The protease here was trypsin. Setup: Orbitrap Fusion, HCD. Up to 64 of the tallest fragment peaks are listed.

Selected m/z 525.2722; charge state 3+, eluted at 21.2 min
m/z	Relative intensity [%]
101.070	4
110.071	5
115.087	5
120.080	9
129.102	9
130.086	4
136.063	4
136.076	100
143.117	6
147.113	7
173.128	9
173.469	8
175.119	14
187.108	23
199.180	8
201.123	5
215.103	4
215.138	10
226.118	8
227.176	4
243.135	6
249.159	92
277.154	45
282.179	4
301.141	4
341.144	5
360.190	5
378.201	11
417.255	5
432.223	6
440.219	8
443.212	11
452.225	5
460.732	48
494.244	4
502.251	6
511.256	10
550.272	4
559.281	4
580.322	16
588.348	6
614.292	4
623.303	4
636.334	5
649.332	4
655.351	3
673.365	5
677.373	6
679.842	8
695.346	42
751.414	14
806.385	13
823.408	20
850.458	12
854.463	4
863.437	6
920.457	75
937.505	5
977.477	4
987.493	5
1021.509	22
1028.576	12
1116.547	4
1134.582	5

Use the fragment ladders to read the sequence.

The neutral mass is 1572.795 Da for the 3+ precursor at m/z 525.2722.

y ions read from the C-terminal end; the starting point is water plus a proton (19.018):
y1 175.119: +156.101 = R
y(n) 417.255: +242.136 = perhaps E + L/I, or K + N (order unknown)
y(n) 580.322: +163.067 = Y
y(n) 695.346: +115.024 = D
y(n) 823.408: +128.062 = Q
y(n) 920.457: +97.049 = P
y(n) 1021.509: +101.052 = T
y(n) 1134.582: +113.073 = L/I
What remains between the final y ion and the whole peptide (MH+)? 439.22 = residues not identified by this step

Series: b; read from: N-terminus; start: a proton (1.007):
b2 277.154: +276.147 = perhaps L/I + Y (order unknown)
b3 440.219: +163.065 = Y
b(n) 751.414: +311.195 = residues not identified by this step

From these steps alone: <276.147>YLTPQDY<242.136>R. L = Leu or Ile.

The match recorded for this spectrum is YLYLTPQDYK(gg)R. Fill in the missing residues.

YL weighs 276.147, for the gap of 276.147.
K(gg) weighs 242.138, for the gap of 242.136.
Calculated mass 1572.794 Da; observed 1572.795 Da.

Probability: 0.99
Fragment matches: 101.07 is imm Q, 136.08 is imm Y, 175.12 is y1, 215.14 is int. LT, 226.12 is int. PQ, 249.16 is a2, 277.15 is b2, 341.14 is int. PQD, 360.19 is int. YLT-H2O, 378.20 is int. YLT, 417.26 is y2, 440.22 is b3, 452.23 is y6-NH3^2, 460.73 is y6^2, 502.25 is y7-H2O^2, 511.26 is y7^2, 559.28 is y8-NH3^2, 580.32 is y3, 636.33 is b5-H2O, 649.33 is y9^2, 695.35 is y4, 751.41 is b6, 806.39 is y5-NH3, 823.41 is y5, 920.46 is y6, 977.48 is b8-NH3, 1021.51 is y7, 1134.58 is y8